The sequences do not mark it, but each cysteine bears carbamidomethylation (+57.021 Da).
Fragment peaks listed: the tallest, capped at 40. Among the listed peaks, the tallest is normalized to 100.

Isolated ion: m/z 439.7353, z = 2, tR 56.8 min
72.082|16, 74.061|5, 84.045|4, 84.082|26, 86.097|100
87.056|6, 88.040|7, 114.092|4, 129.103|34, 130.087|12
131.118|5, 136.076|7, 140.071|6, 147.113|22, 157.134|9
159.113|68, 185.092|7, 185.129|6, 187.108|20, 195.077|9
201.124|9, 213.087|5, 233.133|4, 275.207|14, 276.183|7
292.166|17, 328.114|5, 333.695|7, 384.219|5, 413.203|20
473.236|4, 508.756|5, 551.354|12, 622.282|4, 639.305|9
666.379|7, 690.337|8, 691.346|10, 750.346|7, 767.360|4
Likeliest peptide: (pyro)-QTDIYKK
Certainty: 98%
Elemental formula: C40H63N9O13 | Calculated mass: 877.4545 Da | Bonds covered: 5 of 6 | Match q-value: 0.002 | Protein: Enhancer of mRNA-decapping protein 3 (EDC3, P39998) | Location: 389-395 | Observed mass: 877.456 Da | Order not fixed by the main ion series: I4-Y5
Annotation:
72.082|16 none, 74.061|5 immonium T, 84.045|4 a1, 84.082|26 immonium K-NH3, 86.097|100 immonium L/I
87.056|6 none, 88.040|7 immonium D, 114.092|4 none, 129.103|34 y1-H2O, 130.087|12 y1-NH3
131.118|5 none, 136.076|7 immonium Y, 140.071|6 none, 147.113|22 y1, 157.134|9 none
159.113|68 none, 185.092|7 a2, 185.129|6 none, 187.108|20 none, 195.077|9 b2-H2O
201.124|9 none, 213.087|5 b2, 233.133|4 none, 275.207|14 y2, 276.183|7 y4^2
292.166|17 internal YK, 328.114|5 b3, 333.695|7 y5^2, 384.219|5 y6^2, 413.203|20 none
473.236|4 none, 508.756|5 none, 551.354|12 y4, 622.282|4 none, 639.305|9 none
666.379|7 y5, 690.337|8 none, 691.346|10 none, 750.346|7 none, 767.360|4 none

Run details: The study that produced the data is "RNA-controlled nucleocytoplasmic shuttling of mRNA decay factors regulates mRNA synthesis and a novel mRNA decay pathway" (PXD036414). Species: Saccharomyces cerevisiae. Recorded for this sample: treatment: anti-FLAG pull-down (bait Xrn1-FLAG); extract: SDS-PAGE in-gel tryptic digest. Digested with trypsin. The measurements used Q Exactive as the mass spectrometer and HCD for fragmentation.